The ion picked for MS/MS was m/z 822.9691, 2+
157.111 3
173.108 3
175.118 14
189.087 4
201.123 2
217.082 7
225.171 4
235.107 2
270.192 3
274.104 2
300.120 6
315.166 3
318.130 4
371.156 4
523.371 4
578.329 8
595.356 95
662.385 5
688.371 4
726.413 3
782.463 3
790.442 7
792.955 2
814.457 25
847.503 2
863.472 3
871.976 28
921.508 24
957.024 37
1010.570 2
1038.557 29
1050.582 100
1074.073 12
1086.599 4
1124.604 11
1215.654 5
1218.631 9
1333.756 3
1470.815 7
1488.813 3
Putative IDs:
1. RLPLDPGNPLFLHR	0.90
Modifications: none | Calculated mass: 1643.9260 Da | Cleavages seen: 6 of 13 | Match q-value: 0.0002
Annotated peaks: 175.12: y1; 782.46: y6; 1050.58: y9; 688.37: y12(2+); 1488.81: y13; 270.19: b2; 595.36: b5; 863.47: b8; 1333.76: b12; 1470.82: b13; 578.33: b5-17; 814.46: parent-17(2+)

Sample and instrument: Sample source (organism): Arabidopsis thaliana. Experimental condition: strain: PSB-D; material: cell suspension culture. Digestion: trypsin. Note that the instrument was Q Exactive.